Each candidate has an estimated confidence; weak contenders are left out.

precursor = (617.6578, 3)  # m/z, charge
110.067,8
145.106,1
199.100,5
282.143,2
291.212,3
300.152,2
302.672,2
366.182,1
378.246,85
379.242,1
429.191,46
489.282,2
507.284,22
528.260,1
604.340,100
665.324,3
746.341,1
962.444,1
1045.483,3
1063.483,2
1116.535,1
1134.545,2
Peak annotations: y1 +K[iTRAQ4plex] at 291.212, y2 +S at 378.246, y3 +E at 507.284, y4 +P at 604.340, y4^2 at 302.672, b3 +[Acetyl]-ASV at 300.152, b4 +E at 429.191, b5 +V at 528.260, b6 +H at 665.324, b9 +PAE at 962.444, b10 +T at 1063.483, b11 +A at 1134.545, y3-H2O at 489.282, b3-H2O at 282.143, b10-H2O at 1045.483, b11-H2O at 1116.535
Best match: [Acetyl]-ASVEVHPAETALPESK[iTRAQ4plex] (0.99)
Modified residues: acetylation on the N-terminus and an iTRAQ 4-plex tag on K16; Share of listed intensity explained: 94%; Bond coverage: 11 of 15; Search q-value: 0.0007; Species: Corchorus olitorius; Neutral mass: 1849.952 Da

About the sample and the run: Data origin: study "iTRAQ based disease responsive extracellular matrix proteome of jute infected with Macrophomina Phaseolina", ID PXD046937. Origin (species): Corchorus olitorius. Recorded for this sample: run type: fraction series; material: seedling extracellular matrix; extract: CaCl2-extracted cell wall proteins; itraq mix: uninfected control (114), Macrophomina phaseolina infected 24 h (115), 48 h (116), 96 h (117); fraction: SCX fraction 4. Digestion of the proteins employed trypsin. These spectra were measured on TripleTOF 6600.